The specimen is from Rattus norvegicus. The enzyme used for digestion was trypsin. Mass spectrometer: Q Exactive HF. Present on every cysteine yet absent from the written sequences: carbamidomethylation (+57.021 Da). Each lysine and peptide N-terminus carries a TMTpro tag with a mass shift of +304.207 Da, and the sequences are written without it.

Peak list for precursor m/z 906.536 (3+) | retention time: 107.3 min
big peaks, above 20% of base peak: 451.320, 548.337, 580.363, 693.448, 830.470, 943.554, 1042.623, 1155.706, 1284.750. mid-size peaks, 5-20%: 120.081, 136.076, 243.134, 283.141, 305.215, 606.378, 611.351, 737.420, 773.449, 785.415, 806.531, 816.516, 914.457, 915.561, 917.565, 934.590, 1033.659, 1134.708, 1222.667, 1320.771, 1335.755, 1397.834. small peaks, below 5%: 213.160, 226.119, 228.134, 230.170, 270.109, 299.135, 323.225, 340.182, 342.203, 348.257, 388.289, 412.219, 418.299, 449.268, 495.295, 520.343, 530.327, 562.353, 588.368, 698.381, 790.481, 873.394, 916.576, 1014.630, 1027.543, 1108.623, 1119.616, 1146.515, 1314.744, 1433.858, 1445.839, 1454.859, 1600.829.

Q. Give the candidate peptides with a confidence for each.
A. GSVPQGLVLEIGETVQILEK 99%

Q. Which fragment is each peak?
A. int. LV at 213.160, int. PQ at 226.119, int. VQ at 228.134, int. LE at 243.134, int. PQG at 283.141, cleaved tag at 305.215, int. VLE at 342.203, int. SVPQ at 412.219, b2 at 449.268, y1 at 451.320, int. PQGLV at 495.295, a3 at 520.343, b3-H2O at 530.327, b3 at 548.337, y2-H2O at 562.353, y2 at 580.363, y3 at 693.448, b5 at 773.449, y4 at 806.531, b6 at 830.470, a7 at 915.561, y5-H2O at 916.576, y5-NH3 at 917.565, y5 at 934.590, b7 at 943.554, a8 at 1014.630, y6 at 1033.659, b8 at 1042.623, y7 at 1134.708, b9 at 1155.706, b10 at 1284.750, y9 at 1320.771, b11 at 1397.834, y10 at 1433.858, b12 at 1454.859

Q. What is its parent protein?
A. Dedicator of cyto-kinesis 3 (Dock3, F1M4N6), residues 19 to 38; number of other genes with the same peptide: 1.

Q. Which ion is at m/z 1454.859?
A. m/z 1454.859 = b12; the first 12 residues (GSVPQGLVLEIG), charge 1+.

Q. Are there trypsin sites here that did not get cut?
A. Missed sites: 0.